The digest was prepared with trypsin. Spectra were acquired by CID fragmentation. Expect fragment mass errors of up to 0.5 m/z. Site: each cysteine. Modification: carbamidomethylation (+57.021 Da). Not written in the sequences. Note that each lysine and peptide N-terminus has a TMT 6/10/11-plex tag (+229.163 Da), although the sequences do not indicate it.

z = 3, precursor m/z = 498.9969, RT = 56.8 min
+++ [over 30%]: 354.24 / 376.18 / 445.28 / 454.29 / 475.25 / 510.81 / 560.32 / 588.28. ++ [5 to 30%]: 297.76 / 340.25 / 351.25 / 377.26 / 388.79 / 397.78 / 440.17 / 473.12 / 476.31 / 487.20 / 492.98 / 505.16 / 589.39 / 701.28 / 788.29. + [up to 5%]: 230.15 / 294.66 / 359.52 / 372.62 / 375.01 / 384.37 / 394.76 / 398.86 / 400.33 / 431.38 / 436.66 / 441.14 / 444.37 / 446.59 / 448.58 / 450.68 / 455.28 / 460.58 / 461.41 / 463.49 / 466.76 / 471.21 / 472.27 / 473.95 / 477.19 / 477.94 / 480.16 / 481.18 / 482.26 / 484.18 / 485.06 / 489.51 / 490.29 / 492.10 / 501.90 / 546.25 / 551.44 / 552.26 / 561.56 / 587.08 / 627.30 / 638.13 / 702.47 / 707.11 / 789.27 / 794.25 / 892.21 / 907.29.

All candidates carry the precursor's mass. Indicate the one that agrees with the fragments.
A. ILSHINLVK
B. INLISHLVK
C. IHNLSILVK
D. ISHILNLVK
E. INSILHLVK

C fits best.

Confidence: 0.99
Explained peaks:
b(7)^2+	510.81
b(6)-18^2+	445.28
y(2)	475.25
b(6)^2+	454.29
b(8)^2+	560.32
y(3)	588.28
y(1)	376.18
b(4)^2+	354.24
parent-18^3+	492.98
b(5)^2+	397.78
b(5)-18^2+	388.79
y(5)	788.29
b(3)^2+	297.76
y(4)	701.28
y(2) iso1	476.31
y(3) iso1	589.39
y(1) iso1	377.26
y(4)^2+	351.25
b(5)	794.25
y(5) iso1	789.27
b(6)	907.29
y(3)^2+	294.66
y(4) iso1	702.47